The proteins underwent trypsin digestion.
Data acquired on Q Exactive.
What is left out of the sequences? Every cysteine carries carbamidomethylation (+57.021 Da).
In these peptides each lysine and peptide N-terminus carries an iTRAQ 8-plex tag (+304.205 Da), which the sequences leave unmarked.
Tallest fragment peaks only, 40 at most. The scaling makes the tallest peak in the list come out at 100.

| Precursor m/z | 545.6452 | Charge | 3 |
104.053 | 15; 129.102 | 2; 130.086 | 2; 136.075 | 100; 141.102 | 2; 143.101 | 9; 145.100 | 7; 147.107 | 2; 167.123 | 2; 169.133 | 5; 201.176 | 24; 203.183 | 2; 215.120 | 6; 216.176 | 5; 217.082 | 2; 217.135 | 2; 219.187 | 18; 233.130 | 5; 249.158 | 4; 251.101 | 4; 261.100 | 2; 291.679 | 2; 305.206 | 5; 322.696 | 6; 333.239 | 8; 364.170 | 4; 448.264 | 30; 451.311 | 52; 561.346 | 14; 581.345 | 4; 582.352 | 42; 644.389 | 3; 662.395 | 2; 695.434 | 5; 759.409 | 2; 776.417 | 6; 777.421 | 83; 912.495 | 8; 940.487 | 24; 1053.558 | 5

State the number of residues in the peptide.
It has 8 residues.

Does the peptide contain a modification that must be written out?
Yes, modified as follows: methylation on E1.

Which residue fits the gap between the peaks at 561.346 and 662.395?
The observed gap, 101.049, agrees with the residue mass of threonine (T), 101.048.

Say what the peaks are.
104.053 = imm(M) | 136.075 = imm(Y) | 291.679 = y2++ | 448.264 = b1+ | 451.311 = y1+ | 561.346 = b2+ | 582.352 = y2+ | 644.389 = b3-H2O+ | 662.395 = b3+ | 695.434 = y3+ | 759.409 = b4-H2O+ | 777.421 = b4+ | 940.487 = b5+ | 1053.558 = b6+

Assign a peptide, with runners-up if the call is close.
E[Methyl]LTDYLMK, 0.90

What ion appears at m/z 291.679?
m/z 291.679 = y2++; the last 2 residues (MK), charge 2+.

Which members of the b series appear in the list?
b1, b2, b3, b4, b5 and b6.